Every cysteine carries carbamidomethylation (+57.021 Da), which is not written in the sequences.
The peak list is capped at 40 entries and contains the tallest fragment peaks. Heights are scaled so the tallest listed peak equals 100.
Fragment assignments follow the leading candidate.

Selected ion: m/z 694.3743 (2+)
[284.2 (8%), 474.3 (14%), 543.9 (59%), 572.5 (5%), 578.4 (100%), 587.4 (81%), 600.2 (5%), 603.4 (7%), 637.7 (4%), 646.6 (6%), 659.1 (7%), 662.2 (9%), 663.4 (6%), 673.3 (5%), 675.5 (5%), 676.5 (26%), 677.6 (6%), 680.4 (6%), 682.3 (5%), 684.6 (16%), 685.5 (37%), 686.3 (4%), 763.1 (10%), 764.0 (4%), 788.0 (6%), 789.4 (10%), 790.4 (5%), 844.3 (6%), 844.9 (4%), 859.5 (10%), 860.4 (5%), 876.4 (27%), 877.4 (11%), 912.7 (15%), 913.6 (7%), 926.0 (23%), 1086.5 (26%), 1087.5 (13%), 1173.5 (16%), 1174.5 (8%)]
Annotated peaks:
* 474.3 = y4
* 603.4 = y5
* 789.4 = y7
* 876.4 = y8
* 1086.5 = y10
* 543.9 = y10(2+)
* 1173.5 = y11
* 587.4 = y11(2+)
* 673.3 = y6-17
* 859.5 = y8-17
* 578.4 = y11-18(2+)
* 284.2 = b3-18
* 680.4 = b7-18
* 685.5 = p-18(2+)
* 790.4 = y7+i
* 860.4 = y8-17+i
* 877.4 = y8+i
* 1087.5 = y10+i
* 1174.5 = y11+i
Putative IDs:
1) LTSPISVSEAVER (99%)
Modifications: none
Chemical formula: C59H102N16O22
Calculated monoisotopic mass: 1386.7355 Da
Backbone bonds with an ion: 6 of 12

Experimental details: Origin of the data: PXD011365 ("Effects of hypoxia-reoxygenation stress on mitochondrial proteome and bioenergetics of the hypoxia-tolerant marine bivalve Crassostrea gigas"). Species sampled: Magallana gigas. Experimental condition: material: gill mitochondria; extract: phosphoprotein-enriched mitochondrial proteins. Peptides were generated by digestion with trypsin. Expect fragment mass errors of up to 0.5 m/z.